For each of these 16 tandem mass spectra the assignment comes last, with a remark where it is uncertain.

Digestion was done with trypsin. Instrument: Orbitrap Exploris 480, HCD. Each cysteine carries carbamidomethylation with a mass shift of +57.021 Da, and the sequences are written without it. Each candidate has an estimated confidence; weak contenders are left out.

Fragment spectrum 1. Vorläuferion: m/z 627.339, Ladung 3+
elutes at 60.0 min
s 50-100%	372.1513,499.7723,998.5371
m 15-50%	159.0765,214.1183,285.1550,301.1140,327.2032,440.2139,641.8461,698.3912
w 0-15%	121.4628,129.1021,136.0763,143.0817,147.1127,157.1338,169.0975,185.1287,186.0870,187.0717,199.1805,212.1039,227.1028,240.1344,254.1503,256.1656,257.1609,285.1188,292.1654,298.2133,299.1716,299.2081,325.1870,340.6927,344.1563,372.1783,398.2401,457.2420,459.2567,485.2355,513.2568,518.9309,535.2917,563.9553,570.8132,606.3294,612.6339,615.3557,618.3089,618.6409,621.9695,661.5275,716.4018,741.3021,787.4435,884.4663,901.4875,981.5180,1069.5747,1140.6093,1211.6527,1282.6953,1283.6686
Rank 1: DANAIIAAAAPNATRPNTK
How sure: high, 99%
Interpreted peaks: 129.10 (y1-H2O), 143.08 (int AA), 147.11 (y1), 157.13 (int AI-CO), 159.08 (a2), 169.10 (int AP), 185.13 (int AI), 186.09 (int AN), 187.07 (b2), 212.10 (int PN), 214.12 (int AAA), 240.13 (int AAP), 256.17 (int IAA), 285.16 (int AAAA), 298.21 (int AII), 299.17 (int NAI), 301.11 (b3), 327.20 (int IAAA), 344.16 (a4), 372.15 (b4), 457.24 (a5), 459.26 (y4), 485.24 (b5), 499.77 (y9++), 535.29 (y10++), 570.81 (y11++), 606.33 (y12++), 615.36 (y5), 641.85 (y13++), 698.39 (y14++), 716.40 (y6), 787.44 (y7), 884.47 (y8-NH3), 901.49 (y8), 981.52 (y9-NH3), 998.54 (y9), 1069.57 (y10), 1140.61 (y11), 1211.65 (y12), 1282.70 (y13)

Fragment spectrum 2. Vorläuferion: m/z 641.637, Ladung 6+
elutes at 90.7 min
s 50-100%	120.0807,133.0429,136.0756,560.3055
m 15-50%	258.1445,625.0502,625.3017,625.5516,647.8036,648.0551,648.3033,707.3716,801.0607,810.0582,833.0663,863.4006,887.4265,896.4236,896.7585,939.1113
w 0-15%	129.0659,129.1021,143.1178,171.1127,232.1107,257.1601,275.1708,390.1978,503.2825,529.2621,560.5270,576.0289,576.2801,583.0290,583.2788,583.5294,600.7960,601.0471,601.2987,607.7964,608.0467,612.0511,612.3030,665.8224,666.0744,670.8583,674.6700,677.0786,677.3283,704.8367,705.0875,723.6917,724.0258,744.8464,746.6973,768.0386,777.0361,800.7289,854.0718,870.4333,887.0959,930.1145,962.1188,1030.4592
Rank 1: VCLERQRDAVLMPCRHFCVCVQCYFGLDQK
How sure: high, 98%
Interpreted peaks: 120.08 (imm F), 129.10 (y1-H2O), 133.04 (imm C(cam)), 136.08 (imm Y), 143.12 (int AV-CO), 171.11 (int AV), 232.11 (a2), 257.16 (y2-H2O), 258.14 (y2-NH3), 275.17 (y2), 390.20 (y3), 503.28 (y4), 529.26 (b8++), 560.31 (y5), 670.86 (b11++), 674.67 (b16+++), 707.37 (y6), 723.69 (b17+++), 724.03 (b17+++ 13C), 777.04 (b18+++), 810.06 (b19+++), 863.40 (b20+++), 870.43 (y7), 896.42 (b21+++), 896.76 (b21+++ 13C), 939.11 (b22+++), 1030.46 (y8)

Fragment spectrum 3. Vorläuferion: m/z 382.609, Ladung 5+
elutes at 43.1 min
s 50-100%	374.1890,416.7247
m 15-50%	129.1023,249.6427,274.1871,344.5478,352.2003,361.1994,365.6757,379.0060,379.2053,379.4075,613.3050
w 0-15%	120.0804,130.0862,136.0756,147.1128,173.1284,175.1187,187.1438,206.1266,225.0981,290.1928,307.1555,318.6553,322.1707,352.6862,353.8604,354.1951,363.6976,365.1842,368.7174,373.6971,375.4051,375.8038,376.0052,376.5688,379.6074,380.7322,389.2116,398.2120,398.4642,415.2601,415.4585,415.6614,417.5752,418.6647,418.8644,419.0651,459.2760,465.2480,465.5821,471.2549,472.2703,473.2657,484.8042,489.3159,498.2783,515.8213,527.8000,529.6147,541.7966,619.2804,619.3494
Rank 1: YRQLRDLHTLDSHVR
How sure: high, 99%
Interpreted peaks: 136.08 (imm Y), 175.12 (y1), 206.13 (y3++), 249.64 (y4++), 274.19 (y2), 307.16 (y5++), 322.17 (y8+++), 352.20 (int LHT), 363.70 (y6++), 379.01 (prec-H2O^5), 379.21 (prec-NH3^5), 379.41 (prec-NH3^5 13C), 379.61 (prec-NH3^5 13C2), 416.72 (b6++), 471.25 (b11+++), 473.27 (b7++), 498.28 (y4), 541.80 (b8++), 613.31 (y5)

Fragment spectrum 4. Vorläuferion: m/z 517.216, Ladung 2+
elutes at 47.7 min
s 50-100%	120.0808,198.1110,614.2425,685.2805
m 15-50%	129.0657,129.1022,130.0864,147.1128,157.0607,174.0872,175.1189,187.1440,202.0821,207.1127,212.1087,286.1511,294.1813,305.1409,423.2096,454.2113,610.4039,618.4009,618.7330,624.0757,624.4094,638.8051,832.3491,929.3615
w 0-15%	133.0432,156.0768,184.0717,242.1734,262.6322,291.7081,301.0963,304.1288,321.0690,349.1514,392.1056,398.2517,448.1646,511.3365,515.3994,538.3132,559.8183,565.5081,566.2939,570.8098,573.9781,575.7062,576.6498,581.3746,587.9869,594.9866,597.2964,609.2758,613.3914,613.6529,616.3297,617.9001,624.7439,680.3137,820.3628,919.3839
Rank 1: NSFACCFK
How sure: high, 99%
Interpreted peaks: 120.08 (imm F), 129.10 (y1-H2O), 130.09 (y1-NH3), 133.04 (imm C(cam)), 147.11 (y1), 174.09 (a2), 184.07 (b2-H2O), 202.08 (b2), 294.18 (y2), 349.15 (b3), 392.11 (int ACC), 454.21 (y3), 614.24 (y4), 685.28 (y5), 832.35 (y6), 919.38 (y7)

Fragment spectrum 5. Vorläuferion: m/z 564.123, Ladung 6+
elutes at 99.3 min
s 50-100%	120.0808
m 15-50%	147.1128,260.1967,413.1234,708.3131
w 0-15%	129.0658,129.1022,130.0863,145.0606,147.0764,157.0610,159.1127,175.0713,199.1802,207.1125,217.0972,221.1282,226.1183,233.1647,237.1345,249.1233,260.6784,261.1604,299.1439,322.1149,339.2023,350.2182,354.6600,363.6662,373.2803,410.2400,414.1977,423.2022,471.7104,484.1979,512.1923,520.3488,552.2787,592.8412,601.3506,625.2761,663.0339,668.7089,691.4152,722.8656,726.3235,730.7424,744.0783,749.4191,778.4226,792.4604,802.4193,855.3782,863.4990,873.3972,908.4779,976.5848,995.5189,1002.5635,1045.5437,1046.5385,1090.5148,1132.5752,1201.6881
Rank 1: DCHVLTFSSSGSVSDHLVLHPQLATGNFIIK
How sure: high, 99%
Interpreted peaks: 120.08 (imm F), 129.10 (y1-H2O), 130.09 (y1-NH3), 145.06 (int SG), 147.08 (int SS-CO), 147.11 (y1), 157.06 (int SS-H2O), 175.07 (int SS), 221.13 (int TF-CO), 226.12 (int PQ), 233.16 (int FI-CO), 237.13 (int HV), 249.12 (int TF), 260.20 (y2), 260.68 (y4++), 261.16 (int FI), 339.20 (int PQL), 350.22 (int HVL), 354.66 (b6-H2O++), 363.67 (b6++), 373.28 (y3), 410.24 (int PQLA), 413.12 (b3), 471.71 (b8-H2O++), 484.20 (a4), 512.19 (b4), 520.35 (y4), 592.84 (y11-NH3++), 601.35 (y11++), 625.28 (b5), 691.42 (y6), 708.31 (b6-H2O), 726.32 (b6), 749.42 (y21+++), 778.42 (y22+++), 792.46 (y7), 855.38 (b7-H2O), 863.50 (y8), 873.40 (b7), 976.58 (y9), 1201.69 (y11)

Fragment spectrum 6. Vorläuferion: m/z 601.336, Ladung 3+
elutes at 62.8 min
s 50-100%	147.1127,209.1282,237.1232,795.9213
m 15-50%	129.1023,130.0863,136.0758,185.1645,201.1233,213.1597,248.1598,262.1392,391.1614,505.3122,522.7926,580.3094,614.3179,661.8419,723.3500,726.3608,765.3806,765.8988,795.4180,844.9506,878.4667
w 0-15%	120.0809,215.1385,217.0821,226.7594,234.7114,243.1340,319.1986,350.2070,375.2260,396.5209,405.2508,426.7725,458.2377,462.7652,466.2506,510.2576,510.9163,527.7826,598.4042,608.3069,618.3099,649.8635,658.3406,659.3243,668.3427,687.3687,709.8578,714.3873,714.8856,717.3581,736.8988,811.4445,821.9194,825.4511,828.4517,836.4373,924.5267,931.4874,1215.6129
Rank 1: IVTRKPNDIFNEIDK
How sure: fairly high, 90%
Interpreted peaks: 120.08 (imm F), 129.10 (y1-H2O), 130.09 (y1-NH3), 147.11 (y1), 185.16 (a2), 213.16 (b2), 262.14 (y2), 375.23 (y3), 391.16 (int FNE), 405.25 (b7++), 462.77 (b8++), 598.40 (b5), 618.31 (y5), 649.86 (b11++), 714.39 (b12++), 714.89 (b12++ 13C), 765.38 (y6), 795.42 (y13++), 795.92 (y13++ 13C), 828.45 (b14++), 836.44 (y14-NH3++), 844.95 (y14++), 878.47 (y7), 924.53 (b8)

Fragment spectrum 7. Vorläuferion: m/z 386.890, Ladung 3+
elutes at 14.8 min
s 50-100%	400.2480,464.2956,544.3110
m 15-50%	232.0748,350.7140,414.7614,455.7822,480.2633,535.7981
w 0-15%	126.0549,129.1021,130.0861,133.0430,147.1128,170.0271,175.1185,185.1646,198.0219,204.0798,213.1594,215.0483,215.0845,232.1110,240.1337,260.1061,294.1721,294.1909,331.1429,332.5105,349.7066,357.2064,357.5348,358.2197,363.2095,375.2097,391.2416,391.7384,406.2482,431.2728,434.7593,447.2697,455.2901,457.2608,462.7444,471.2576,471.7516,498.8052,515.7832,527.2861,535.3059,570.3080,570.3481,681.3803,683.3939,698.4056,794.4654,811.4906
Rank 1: ACVLQRQRK
How sure: high, 99%
Interpreted peaks: 129.10 (y1-H2O), 130.09 (y1-NH3), 133.04 (imm C(cam)), 147.11 (y1), 185.16 (int VL-CO), 204.08 (a2), 213.16 (int VL), 232.07 (b2), 232.11 (int CV-CO), 260.11 (int CV), 294.19 (y4++), 331.14 (b3), 349.71 (y5-NH3++), 358.22 (y5++), 363.21 (y8+++), 406.25 (y6-NH3++), 414.76 (y6++), 431.27 (y3), 455.78 (y7-NH3++), 464.30 (y7++), 535.80 (y8-NH3++), 544.31 (y8++), 570.35 (y4-NH3), 698.41 (y5-NH3), 811.49 (y6-NH3)

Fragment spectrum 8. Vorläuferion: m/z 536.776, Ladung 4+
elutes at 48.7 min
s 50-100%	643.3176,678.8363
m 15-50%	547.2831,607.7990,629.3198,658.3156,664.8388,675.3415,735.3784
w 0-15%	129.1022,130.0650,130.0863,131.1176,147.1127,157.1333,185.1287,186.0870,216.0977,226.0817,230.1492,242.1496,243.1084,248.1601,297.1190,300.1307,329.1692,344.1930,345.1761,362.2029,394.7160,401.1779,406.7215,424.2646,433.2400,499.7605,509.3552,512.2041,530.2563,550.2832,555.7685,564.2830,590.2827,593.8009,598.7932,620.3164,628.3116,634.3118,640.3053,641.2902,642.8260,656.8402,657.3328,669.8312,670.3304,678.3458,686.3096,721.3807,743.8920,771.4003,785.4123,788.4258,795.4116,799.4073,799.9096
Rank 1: LARGREEWESAALQNANTK
How sure: high, 99%
Interpreted peaks: 129.10 (y1-H2O), 130.09 (y1-NH3), 147.11 (y1), 157.13 (a2), 185.13 (b2), 186.09 (int NA), 216.10 (int NT), 230.15 (y2-H2O), 242.15 (int LQ), 243.11 (int QN), 248.16 (y2), 300.13 (int NAN), 329.17 (y6-H2O++), 344.19 (y3-H2O), 345.18 (y3-NH3), 362.20 (y3), 394.72 (y7++), 401.18 (int NANT), 406.72 (b7++), 433.24 (y4), 499.76 (b8++), 530.26 (y5-NH3), 547.28 (y5), 555.77 (b9-NH3++), 564.28 (b9++), 598.79 (b10-H2O++), 607.80 (b10++), 634.31 (b11-H2O++), 643.32 (b11++), 657.33 (y6-H2O), 658.32 (y6-NH3), 669.83 (b12-H2O++), 670.33 (b12-H2O++ 13C), 675.34 (y6), 678.84 (b12++), 735.38 (b13++), 771.40 (y7-NH3), 788.43 (y7), 795.41 (b7-NH3), 799.41 (b14++), 799.91 (b14++ 13C)

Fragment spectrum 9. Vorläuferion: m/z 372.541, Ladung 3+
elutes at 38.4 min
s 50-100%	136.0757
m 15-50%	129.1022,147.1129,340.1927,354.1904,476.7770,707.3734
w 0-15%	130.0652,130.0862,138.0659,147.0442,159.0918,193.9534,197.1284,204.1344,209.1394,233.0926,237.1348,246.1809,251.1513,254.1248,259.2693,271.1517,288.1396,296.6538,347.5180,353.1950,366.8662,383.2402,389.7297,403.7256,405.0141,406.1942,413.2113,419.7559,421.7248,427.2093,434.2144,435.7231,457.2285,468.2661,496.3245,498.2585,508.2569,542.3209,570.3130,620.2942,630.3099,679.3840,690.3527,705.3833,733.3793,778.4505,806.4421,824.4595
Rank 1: YNRWLHVK
How sure: high, 99%
Interpreted peaks: 129.10 (y1-H2O), 130.09 (y1-NH3), 136.08 (imm Y), 147.11 (y1), 159.09 (imm W), 209.14 (int HV-CO), 237.13 (int HV), 246.18 (y2), 251.15 (int LH), 271.15 (int NR), 366.87 (prec-NH3+++), 383.24 (y3), 419.76 (y6++), 427.21 (b6-NH3++), 434.21 (b3), 435.72 (b6++), 457.23 (int NRW), 468.27 (y7-NH3++), 476.78 (y7++), 496.32 (y4), 570.31 (int NRWL), 620.29 (b4), 705.38 (a5), 733.38 (b5)

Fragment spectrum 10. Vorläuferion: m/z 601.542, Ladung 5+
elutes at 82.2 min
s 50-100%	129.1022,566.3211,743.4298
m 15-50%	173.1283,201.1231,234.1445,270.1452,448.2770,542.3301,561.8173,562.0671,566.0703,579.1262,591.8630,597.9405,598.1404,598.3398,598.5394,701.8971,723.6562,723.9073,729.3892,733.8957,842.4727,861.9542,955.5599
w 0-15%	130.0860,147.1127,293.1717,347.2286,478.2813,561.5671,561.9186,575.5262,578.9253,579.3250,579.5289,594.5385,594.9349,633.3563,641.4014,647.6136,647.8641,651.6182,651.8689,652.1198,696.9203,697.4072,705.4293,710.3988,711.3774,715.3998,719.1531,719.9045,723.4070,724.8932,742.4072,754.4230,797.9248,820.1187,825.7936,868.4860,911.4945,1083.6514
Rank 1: LSSIKVDTRYTTTQQVVKLIGSHTISK
How sure: high, 99%
Interpreted peaks: 129.10 (y1-H2O), 130.09 (y1-NH3), 147.11 (y1), 173.13 (a2), 201.12 (b2), 234.14 (y2), 270.15 (b3-H2O), 293.17 (y5++), 347.23 (y3), 448.28 (y4), 478.28 (y9++), 542.33 (y10++), 578.93 (y26^5), 579.13 (y26^5 13C), 579.33 (y26^5 13C2), 579.53 (y26^5 13C3), 591.86 (y11++), 597.94 (prec-H2O^5), 598.14 (prec-NH3^5), 598.34 (prec-NH3^5 13C), 598.54 (prec-NH3^5 13C2), 641.40 (y12++), 696.92 (y13-NH3++), 705.43 (y13++), 711.38 (y7-H2O), 724.89 (b13-H2O++), 729.39 (y7), 733.90 (b13++), 743.43 (b7), 754.42 (y20+++), 797.92 (b14++), 825.79 (y22+++), 842.47 (y8), 861.95 (b15++), 868.49 (y23+++), 911.49 (b16++), 955.56 (y9), 1083.65 (y10)

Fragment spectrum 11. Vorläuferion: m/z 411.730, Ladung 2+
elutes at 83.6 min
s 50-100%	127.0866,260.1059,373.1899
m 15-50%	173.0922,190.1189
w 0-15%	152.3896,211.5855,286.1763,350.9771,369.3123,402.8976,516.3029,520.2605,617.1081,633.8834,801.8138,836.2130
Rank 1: unidentified

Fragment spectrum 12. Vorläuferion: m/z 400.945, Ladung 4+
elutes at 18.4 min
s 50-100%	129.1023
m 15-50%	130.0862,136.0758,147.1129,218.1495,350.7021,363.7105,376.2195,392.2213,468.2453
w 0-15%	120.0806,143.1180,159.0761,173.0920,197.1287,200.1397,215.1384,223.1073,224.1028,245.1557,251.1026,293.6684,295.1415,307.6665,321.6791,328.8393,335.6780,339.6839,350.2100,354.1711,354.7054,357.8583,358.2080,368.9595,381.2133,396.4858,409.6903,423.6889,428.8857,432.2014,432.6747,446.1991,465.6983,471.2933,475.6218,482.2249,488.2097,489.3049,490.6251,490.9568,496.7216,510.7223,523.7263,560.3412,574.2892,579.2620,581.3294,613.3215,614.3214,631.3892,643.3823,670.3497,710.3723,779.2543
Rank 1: VCHK[+114.0429]DHEISYAK
How sure: fairly high, 95%
Interpreted peaks: 129.10 (y1-H2O), 130.09 (y1-NH3), 136.08 (imm Y), 147.11 (y1), 200.14 (y2-H2O), 218.15 (y2), 381.21 (y3), 446.20 (b6++), 468.25 (y4), 510.72 (b7++), 581.33 (y5), 710.37 (y6)

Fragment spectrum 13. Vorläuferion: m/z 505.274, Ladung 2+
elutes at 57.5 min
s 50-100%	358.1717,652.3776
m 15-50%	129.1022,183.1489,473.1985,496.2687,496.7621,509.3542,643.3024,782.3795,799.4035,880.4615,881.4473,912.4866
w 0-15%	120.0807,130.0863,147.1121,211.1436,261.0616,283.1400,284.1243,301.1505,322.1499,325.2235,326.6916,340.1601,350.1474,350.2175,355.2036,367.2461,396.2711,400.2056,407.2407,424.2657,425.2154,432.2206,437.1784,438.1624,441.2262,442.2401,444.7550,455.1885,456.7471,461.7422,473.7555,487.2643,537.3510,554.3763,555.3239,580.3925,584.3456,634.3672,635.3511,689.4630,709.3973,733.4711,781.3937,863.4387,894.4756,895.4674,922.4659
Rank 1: unknown

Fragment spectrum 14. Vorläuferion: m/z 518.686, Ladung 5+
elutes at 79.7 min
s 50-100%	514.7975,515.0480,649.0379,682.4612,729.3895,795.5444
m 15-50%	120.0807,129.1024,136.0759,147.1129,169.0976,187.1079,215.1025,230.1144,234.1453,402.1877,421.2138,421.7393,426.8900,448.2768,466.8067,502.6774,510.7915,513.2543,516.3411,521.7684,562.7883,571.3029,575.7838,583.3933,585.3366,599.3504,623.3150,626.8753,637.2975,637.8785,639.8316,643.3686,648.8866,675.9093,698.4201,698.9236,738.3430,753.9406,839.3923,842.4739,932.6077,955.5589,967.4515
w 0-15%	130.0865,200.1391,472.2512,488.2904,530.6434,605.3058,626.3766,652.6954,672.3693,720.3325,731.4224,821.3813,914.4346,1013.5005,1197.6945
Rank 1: VDTRYTTTQQVVK[+114.0429]LIGSHTISK
How sure: high, 99%
Interpreted peaks: 129.10 (y1-H2O), 130.09 (y1-NH3), 136.08 (imm Y), 147.11 (y1), 187.11 (a2), 215.10 (b2), 234.15 (y2), 421.74 (y8++), 448.28 (y4), 472.25 (b4), 585.34 (y5), 599.35 (y10++), 648.89 (y11++), 672.37 (y6), 698.42 (y12++), 698.92 (y12++ 13C), 729.39 (y7), 753.94 (y13-NH3++), 842.47 (y8), 955.56 (y9), 1197.69 (y10)

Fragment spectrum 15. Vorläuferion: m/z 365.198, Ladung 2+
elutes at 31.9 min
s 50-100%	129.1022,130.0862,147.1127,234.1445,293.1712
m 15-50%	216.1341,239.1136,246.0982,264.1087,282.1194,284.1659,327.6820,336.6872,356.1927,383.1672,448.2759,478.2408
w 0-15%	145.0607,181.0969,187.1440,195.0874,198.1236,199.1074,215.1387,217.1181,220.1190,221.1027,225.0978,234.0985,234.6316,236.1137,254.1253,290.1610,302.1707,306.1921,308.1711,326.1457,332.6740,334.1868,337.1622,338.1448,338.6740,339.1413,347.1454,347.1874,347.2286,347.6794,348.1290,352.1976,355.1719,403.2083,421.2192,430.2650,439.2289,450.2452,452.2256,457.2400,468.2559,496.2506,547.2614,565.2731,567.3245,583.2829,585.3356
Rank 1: HTSGLSK
How sure: low, 60%
Interpreted peaks: 129.10 (y1-H2O), 130.09 (y1-NH3), 147.11 (y1), 216.13 (y2-H2O), 217.12 (y2-NH3), 221.10 (b2-H2O), 234.14 (y2), 239.11 (b2), 326.15 (b3), 347.23 (y3), 355.17 (a4), 356.19 (prec-H2O++), 383.17 (b4), 468.26 (a5), 478.24 (b5-H2O), 496.25 (b5), 565.27 (b6-H2O), 583.28 (b6)

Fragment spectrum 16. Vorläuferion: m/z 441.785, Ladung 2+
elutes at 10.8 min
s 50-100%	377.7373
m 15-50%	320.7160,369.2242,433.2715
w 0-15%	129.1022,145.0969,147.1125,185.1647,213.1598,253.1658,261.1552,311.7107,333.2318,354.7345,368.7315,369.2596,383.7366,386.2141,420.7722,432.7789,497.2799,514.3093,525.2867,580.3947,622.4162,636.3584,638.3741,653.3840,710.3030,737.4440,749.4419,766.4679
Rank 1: VLRPRNK
How sure: low, 60%
Interpreted peaks: 129.10 (y1-H2O), 147.11 (y1), 185.16 (a2), 213.16 (b2), 261.16 (y2), 311.71 (b5++), 368.73 (b6++), 369.26 (b3), 383.74 (y6-NH3++), 432.78 (prec-H2O++), 433.27 (prec-NH3++), 497.28 (y4-NH3), 514.31 (y4), 622.42 (b5), 653.38 (y5-NH3), 766.47 (y6-NH3)